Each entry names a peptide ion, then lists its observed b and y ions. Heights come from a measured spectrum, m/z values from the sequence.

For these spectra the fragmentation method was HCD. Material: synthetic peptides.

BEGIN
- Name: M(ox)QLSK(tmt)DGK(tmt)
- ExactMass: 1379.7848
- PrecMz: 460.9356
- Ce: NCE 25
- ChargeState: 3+
#m/z (Th) | RelativeIntensity | annotation
276.101 | 25 | b2
376.276 | 6 | y1
389.185 | 14 | b3
417.241 | 6 | b5++
433.297 | 12 | y2
453.295 | 17 | y4++
474.755 | 3 | b6++
476.217 | 2 | b4
496.811 | 100 | y5++
548.324 | 16 | y3
553.353 | 86 | y6++
617.382 | 10 | y7++
END

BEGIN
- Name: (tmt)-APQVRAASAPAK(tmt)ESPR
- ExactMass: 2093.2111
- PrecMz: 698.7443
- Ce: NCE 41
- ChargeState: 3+
#m/z (Th) | RelativeIntensity | annotation
175.119 | 36 | y1
272.172 | 32 | y2
301.207 | 100 | b1
359.204 | 68 | y3
391.248 | 36 | b5++
398.260 | 2 | b2
426.766 | 5 | b6++
462.285 | 5 | b7++
488.246 | 7 | y4
505.801 | 11 | b8++
507.301 | 20 | y7++
526.319 | 39 | b3
541.319 | 9 | b9++
542.819 | 7 | y8++
586.335 | 5 | y9++
621.854 | 5 | y10++
625.387 | 18 | b4
657.372 | 9 | y11++
735.423 | 5 | y12++
784.957 | 7 | y13++
803.993 | 11 | b12++
845.504 | 2 | y5
848.986 | 2 | y14++
868.515 | 18 | b13++
897.513 | 52 | y15++
912.031 | 2 | b14++
916.541 | 5 | y6
960.557 | 50 | b15++
1013.594 | 27 | y7
1081.632 | 5 | b9
1084.631 | 9 | y8
1171.663 | 9 | y9
1242.700 | 9 | y10
1313.737 | 11 | y11
END

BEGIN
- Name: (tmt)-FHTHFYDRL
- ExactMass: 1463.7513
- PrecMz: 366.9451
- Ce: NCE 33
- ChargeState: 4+
#m/z (Th) | RelativeIntensity | annotation
132.102 | 2 | y1
251.473 | 8 | b4+++
257.652 | 14 | b2++
283.650 | 1 | y4++
284.145 | 3 | y6+++
288.203 | 55 | y2
308.176 | 9 | b3++
363.514 | 2 | y8+++
376.706 | 25 | b4++
377.239 | 62 | b1
403.230 | 94 | y3
425.714 | 10 | y6++
445.226 | 2 | b8+++
450.240 | 3 | b5++
476.238 | 4 | y7++
514.298 | 52 | b2
544.767 | 2 | y8++
566.293 | 100 | y4
615.345 | 40 | b3
713.362 | 36 | y5
752.404 | 3 | b4
850.421 | 4 | y6
END

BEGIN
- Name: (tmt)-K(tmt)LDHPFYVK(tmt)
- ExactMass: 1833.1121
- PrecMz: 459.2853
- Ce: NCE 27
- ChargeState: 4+
#m/z (Th) | RelativeIntensity | annotation
318.204 | 4 | b4+++
350.555 | 2 | b5+++
376.276 | 18 | y1
399.578 | 15 | b6+++
408.273 | 38 | b3++
441.768 | 26 | y5++
453.932 | 9 | b7+++
475.344 | 22 | y2
476.803 | 100 | b4++
486.955 | 1 | b8+++
598.863 | 3 | b6++
638.407 | 28 | y3
680.395 | 2 | b7++
785.476 | 5 | y4
END

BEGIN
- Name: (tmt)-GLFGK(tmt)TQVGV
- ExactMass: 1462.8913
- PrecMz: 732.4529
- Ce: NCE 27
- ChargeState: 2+
#m/z (Th) | RelativeIntensity | annotation
287.192 | 5 | b1
400.276 | 13 | b2
402.235 | 1 | y4
481.315 | 7 | b5++
503.282 | 1 | y5
531.839 | 7 | b6++
547.344 | 8 | b3
589.361 | 1 | y9++
595.869 | 51 | b7++
604.366 | 2 | b4
645.403 | 100 | b8++
673.913 | 26 | b9++
917.562 | 5 | y7
961.624 | 1 | b5
1064.630 | 5 | y8
1177.714 | 1 | y9
END

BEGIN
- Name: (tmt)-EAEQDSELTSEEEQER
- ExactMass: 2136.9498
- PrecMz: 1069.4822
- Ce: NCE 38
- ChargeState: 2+
#m/z (Th) | RelativeIntensity | annotation
175.119 | 73 | y1
304.162 | 11 | y2
359.213 | 93 | b1
430.250 | 50 | b2
432.220 | 41 | y3
559.292 | 65 | b3
561.263 | 39 | y4
687.351 | 29 | b4
690.305 | 33 | y5
802.378 | 100 | b5
819.348 | 9 | y6
889.410 | 21 | b6
906.380 | 19 | y7
1007.428 | 23 | y8
1018.453 | 56 | b7
1120.512 | 26 | y9
1131.537 | 24 | b8
1232.584 | 12 | b9
1249.554 | 7 | y10
1336.586 | 54 | y11
1448.659 | 3 | b11
1451.613 | 11 | y12
1577.702 | 4 | b12
1579.672 | 7 | y13
1708.714 | 3 | y14
1779.751 | 6 | y15
END

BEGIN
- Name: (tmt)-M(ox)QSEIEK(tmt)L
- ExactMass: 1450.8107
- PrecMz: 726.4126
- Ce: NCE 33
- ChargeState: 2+
#m/z (Th) | RelativeIntensity | annotation
377.206 | 50 | b1
474.284 | 5 | y6++
489.360 | 100 | y2
505.264 | 25 | b2
592.296 | 10 | b3
618.402 | 53 | y3
660.865 | 81 | b7++
721.339 | 30 | b4
731.486 | 58 | y4
834.423 | 19 | b5
860.529 | 26 | y5
947.561 | 45 | y6
963.465 | 27 | b6
1075.620 | 55 | y7
END

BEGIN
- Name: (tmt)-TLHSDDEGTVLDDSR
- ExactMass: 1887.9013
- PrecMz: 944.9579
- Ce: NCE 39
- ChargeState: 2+
#m/z (Th) | RelativeIntensity | annotation
175.119 | 15 | y1
262.151 | 100 | y2
331.218 | 39 | b1
377.178 | 32 | y3
444.302 | 27 | b2
492.205 | 5 | y4
514.248 | 3 | b7++
542.759 | 7 | b8++
581.361 | 16 | b3
593.283 | 3 | b9++
605.289 | 3 | y5
668.393 | 4 | b4
783.420 | 8 | b5
805.405 | 2 | y7
862.427 | 11 | y8
898.447 | 12 | b6
991.469 | 14 | y9
1027.489 | 4 | b7
1084.511 | 3 | b8
1106.496 | 8 | y10
1185.558 | 3 | b9
1221.523 | 3 | y11
1308.555 | 9 | y12
1445.614 | 3 | y13
1512.738 | 4 | b12
END

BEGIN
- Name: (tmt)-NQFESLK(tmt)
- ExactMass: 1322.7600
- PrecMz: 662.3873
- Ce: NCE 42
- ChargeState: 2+
#m/z (Th) | RelativeIntensity | annotation
344.213 | 100 | b1
376.276 | 95 | y1
472.272 | 75 | b2
489.360 | 26 | y2
576.392 | 51 | y3
619.340 | 31 | b3
705.434 | 23 | y4
748.383 | 41 | b4
835.415 | 28 | b5
852.503 | 19 | y5
948.499 | 8 | b6
980.561 | 7 | y6
END

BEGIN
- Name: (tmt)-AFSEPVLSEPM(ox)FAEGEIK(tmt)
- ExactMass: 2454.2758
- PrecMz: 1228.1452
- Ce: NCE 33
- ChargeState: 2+
#m/z (Th) | RelativeIntensity | annotation
301.207 | 25 | b1
376.276 | 46 | y1
448.276 | 26 | b2
489.360 | 27 | y2
535.308 | 23 | b3
618.402 | 5 | y3
633.834 | 3 | y9++
664.350 | 100 | b4
675.424 | 31 | y4
761.403 | 10 | b5
804.466 | 11 | y5
860.472 | 28 | b6
875.504 | 10 | y6
896.474 | 2 | y14++
973.556 | 24 | b7
1022.572 | 5 | y7
1060.588 | 12 | b8
1189.630 | 29 | b9
1266.660 | 15 | y9
1395.703 | 2 | y10
1482.735 | 4 | y11
1595.819 | 2 | y12
1791.940 | 2 | y14
END

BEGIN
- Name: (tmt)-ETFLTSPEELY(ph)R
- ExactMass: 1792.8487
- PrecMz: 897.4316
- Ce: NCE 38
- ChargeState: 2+
#m/z (Th) | RelativeIntensity | annotation
175.119 | 72 | y1
359.213 | 100 | b1
418.149 | 13 | y2
460.260 | 66 | b2
531.233 | 41 | y3
607.329 | 76 | b3
660.275 | 22 | y4
720.413 | 62 | b4
789.318 | 5 | y5
821.461 | 48 | b5
886.371 | 52 | y6
908.493 | 52 | b6
973.403 | 33 | y7
1074.450 | 37 | y8
1134.588 | 15 | b8
1187.534 | 20 | y9
1263.631 | 15 | b9
1334.603 | 16 | y10
1376.715 | 4 | b10
1435.651 | 21 | y11
1619.744 | 8 | b11
END

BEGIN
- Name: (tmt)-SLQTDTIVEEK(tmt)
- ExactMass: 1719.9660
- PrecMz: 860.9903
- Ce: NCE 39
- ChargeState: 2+
#m/z (Th) | RelativeIntensity | annotation
317.202 | 100 | b1
376.276 | 81 | y1
430.286 | 59 | b2
505.318 | 55 | y2
558.345 | 55 | b3
634.361 | 47 | y3
659.393 | 14 | b4
733.429 | 42 | y4
774.419 | 70 | b5
846.513 | 15 | y5
875.467 | 41 | b6
947.561 | 29 | y6
988.551 | 30 | b7
1062.588 | 10 | y7
1087.620 | 19 | b8
1163.636 | 15 | y8
1216.662 | 13 | b9
1291.694 | 7 | y9
1345.705 | 7 | b10
1404.778 | 5 | y10
END